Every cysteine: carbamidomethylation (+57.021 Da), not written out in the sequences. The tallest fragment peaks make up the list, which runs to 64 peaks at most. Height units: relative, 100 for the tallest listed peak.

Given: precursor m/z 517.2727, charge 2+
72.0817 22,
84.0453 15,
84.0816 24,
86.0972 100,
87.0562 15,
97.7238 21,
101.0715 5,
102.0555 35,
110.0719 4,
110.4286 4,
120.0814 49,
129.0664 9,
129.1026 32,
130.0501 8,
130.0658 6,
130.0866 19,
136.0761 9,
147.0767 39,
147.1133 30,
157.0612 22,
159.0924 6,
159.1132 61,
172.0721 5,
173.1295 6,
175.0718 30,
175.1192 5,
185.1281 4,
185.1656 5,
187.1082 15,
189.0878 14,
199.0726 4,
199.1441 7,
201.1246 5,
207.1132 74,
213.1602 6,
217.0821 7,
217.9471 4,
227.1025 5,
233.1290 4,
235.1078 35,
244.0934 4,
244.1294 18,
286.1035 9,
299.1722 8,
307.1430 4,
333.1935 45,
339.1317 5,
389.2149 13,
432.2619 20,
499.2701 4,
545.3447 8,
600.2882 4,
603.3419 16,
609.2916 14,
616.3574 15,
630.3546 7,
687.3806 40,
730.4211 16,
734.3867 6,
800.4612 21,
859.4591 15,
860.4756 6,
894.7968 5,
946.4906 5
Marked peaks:
mz,ion
147.1133,y1 +K
333.1935,y2 +W
432.2619,y3 +V
545.3447,y4 +I
730.4211,y6 +NA
859.4591,y7 +E
946.4906,y8 +S
175.0718,b2 +SS
129.1026,y1-H2O
130.0866,y1-NH3
157.0612,b2-H2O
286.1035,b3-H2O
147.0767,a2
299.1722,int(NAI)
72.0817,immonium V
84.0453,immonium E-H2O
84.0816,immonium K-NH3
86.0972,immonium L/I
87.0562,immonium N
102.0555,immonium E
159.0924,immonium W
Possible peptides:
1. SSENAIVWK	0.99
PTMs: none | Calculated monoisotopic mass: 1032.5240 Da | Error: +6.6 ppm | Cleavages seen: 7 of 8 | Protein: MHD domain-containing protein (NEMVEDRAFT_v1g102934, A7S370) | Protein positions: 340-348

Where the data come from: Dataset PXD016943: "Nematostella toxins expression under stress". Material from Nematostella vectensis was analysed. Conditions of this sample: material: whole polyps (3 females pooled); strain: North Carolina population; treatment: control (20 °C, normal conditions). The digesting enzyme was trypsin. Instrument = Q Exactive; fragmentation = HCD.